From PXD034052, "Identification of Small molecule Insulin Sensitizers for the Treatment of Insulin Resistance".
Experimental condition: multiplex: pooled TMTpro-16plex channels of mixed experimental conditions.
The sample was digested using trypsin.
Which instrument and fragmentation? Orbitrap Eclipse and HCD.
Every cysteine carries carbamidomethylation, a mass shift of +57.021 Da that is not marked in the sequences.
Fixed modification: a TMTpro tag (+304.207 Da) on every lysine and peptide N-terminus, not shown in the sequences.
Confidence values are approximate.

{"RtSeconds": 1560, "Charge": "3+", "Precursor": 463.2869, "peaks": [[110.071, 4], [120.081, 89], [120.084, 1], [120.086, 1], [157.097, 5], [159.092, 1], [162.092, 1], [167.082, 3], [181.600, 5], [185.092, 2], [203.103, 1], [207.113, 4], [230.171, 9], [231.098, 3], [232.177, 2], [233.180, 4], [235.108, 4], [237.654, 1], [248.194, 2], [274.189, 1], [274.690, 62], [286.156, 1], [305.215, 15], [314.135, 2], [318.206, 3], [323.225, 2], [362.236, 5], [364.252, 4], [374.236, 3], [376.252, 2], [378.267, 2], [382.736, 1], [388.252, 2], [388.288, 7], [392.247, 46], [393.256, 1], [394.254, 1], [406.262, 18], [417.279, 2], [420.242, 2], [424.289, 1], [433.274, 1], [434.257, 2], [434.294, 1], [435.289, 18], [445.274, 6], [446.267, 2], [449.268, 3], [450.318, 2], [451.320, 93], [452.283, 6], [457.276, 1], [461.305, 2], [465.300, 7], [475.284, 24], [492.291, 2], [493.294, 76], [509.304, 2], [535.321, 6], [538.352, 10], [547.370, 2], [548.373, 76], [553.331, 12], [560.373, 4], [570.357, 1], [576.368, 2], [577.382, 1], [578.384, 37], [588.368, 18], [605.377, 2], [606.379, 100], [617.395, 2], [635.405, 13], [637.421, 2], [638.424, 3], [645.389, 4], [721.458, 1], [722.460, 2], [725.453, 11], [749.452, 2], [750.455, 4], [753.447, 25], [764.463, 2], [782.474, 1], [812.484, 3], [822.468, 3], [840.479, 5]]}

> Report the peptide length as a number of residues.
Number of residues: 7.

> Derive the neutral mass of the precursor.
(m/z − 1.00728) × 3 = 1386.839 Da.

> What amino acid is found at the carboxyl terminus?
Lysine, i.e. K.

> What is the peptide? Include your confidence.
  TSLFSPK: 95%

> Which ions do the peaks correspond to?
120.081  imm. F
157.097  int SP-CO
167.082  int SP-H2O
185.092  int SP
207.113  int FS-CO
235.108  int FS
274.690  y2^2
305.215  tag ion
318.206  y3^2
378.267  a1
382.736  y4-H2O^2
406.262  b1
434.294  y1-NH3
451.320  y1
465.300  a2
475.284  b2-H2O
493.294  b2
548.373  y2
578.384  a3
588.368  b3-H2O
606.379  b3
617.395  y3-H2O
635.405  y3
725.453  a4
753.447  b4
764.463  y4-H2O
782.474  y4
812.484  a5
822.468  b5-H2O
840.479  b5

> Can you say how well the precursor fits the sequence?
The deviation from the calculated m/z of 463.2862 is +1.5 ppm.

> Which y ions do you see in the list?
y1, y2, y3 and y4.